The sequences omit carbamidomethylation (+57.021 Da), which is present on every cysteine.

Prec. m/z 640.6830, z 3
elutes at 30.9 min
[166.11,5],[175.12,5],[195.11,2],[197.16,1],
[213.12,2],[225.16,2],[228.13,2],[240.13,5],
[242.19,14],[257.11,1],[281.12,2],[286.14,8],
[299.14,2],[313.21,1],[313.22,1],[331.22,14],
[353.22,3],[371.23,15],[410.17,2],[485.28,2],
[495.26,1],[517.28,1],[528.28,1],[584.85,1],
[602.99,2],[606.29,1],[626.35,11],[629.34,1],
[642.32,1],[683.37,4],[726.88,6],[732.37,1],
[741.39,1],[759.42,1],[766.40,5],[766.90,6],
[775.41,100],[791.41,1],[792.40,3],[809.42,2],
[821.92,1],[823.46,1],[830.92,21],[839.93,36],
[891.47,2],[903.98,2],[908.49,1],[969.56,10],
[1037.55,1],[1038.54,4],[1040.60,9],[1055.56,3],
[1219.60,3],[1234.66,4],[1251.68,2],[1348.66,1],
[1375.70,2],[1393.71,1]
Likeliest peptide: LKEPSNPVFVYSLDRR
Probability correct: 99%
Mods: none; Chemical formula: C87H138N24O25; Mass error: +0.4 ppm; Protein match: Uncharacterized protein (Fjoh_2068, A5FI74); Protein positions: 680-695; Taxon: Flavobacterium johnsoniae; Observed mass: 1919.027 Da; Order not fixed by the main ion series: Y11-D14
Ions assigned: 175.12 y1 +R | 331.22 y2 +R | 166.11 y2^2+ | 809.42 y6 | 908.49 y7 +V | 1055.56 y8 +F | 528.28 y8^2+ | 1251.68 y10 +PV | 626.35 y10^2+ | 683.37 y11^2+ +N | 726.88 y12^2+ +S | 775.41 y13^2+ +P | 517.28 y13^3+ | 839.93 y14^2+ +E | 903.98 y15^2+ +K | 602.99 y15^3+ | 242.19 b2 +LK | 371.23 b3 +E | 766.40 b7 | 313.21 y2-H2O | 629.34 y5-NH3 | 791.41 y6-H2O | 792.40 y6-NH3 | 891.47 y7-NH3 | 1037.55 y8-H2O | 1038.54 y8-NH3 | 1234.66 y10-NH3 | 766.90 y13-NH3^2+ | 830.92 y14-H2O^2+ | 225.16 b2-NH3 | 353.22 b3-H2O | 281.12 internal PSN-H2O | 299.14 internal PSN | 495.26 internal PSNPV | 642.32 internal PSNPVF
Likely also present: IKAPIEDALIAK [z=2] - 313.22 b3 | 759.42 y7 | 969.56 y9 | 1040.60 y10

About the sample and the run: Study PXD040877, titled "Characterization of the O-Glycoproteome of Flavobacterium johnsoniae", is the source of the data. Sample from Flavobacterium johnsoniae UW101. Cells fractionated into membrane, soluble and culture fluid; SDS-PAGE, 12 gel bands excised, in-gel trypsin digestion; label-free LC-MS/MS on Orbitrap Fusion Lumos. Sample conditions: strain: UW101; extract: SDS-PAGE gel bands, trypsin digest. The digestion used trypsin. Measurements were performed with Orbitrap Fusion Lumos as the instrument.